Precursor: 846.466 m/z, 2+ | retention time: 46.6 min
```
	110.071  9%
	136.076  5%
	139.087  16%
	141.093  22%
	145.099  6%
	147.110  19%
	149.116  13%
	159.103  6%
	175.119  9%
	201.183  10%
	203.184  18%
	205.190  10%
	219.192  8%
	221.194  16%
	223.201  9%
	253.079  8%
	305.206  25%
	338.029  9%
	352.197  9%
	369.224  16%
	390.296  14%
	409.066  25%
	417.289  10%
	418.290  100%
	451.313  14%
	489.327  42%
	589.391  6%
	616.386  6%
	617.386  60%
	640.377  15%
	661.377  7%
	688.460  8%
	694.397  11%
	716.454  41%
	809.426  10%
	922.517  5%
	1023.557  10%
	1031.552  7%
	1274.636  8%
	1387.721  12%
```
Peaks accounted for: 136.076 -> Y immonium, 175.119 -> y1, 352.197 -> y3-NH3, 369.224 -> y3, 640.377 -> y6, 661.377 -> b3, 1031.552 -> y9, 1274.636 -> y11
Peptide candidates:
1. [iTRAQ8plex]-LQDYIDTAVPPR (90%)
Elemental formula: C69[13C]7H122N19[15N]O23
Theoretical neutral mass: 1690.9197 Da
Backbone bonds with an ion: 5 of 11
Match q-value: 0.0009
Species: Penaeus vannamei
Residues whose order the peaks leave open: Q2-D3, Y4-D6, T7-V9

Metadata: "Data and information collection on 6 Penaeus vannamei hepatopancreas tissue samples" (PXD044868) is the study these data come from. Organism of origin: Penaeus vannamei. Sample conditions: material: hepatopancreas; treatment: white spot syndrome virus infection; time: 12 h post infection. The protease here was trypsin. MS/MS acquired on Q Exactive HF.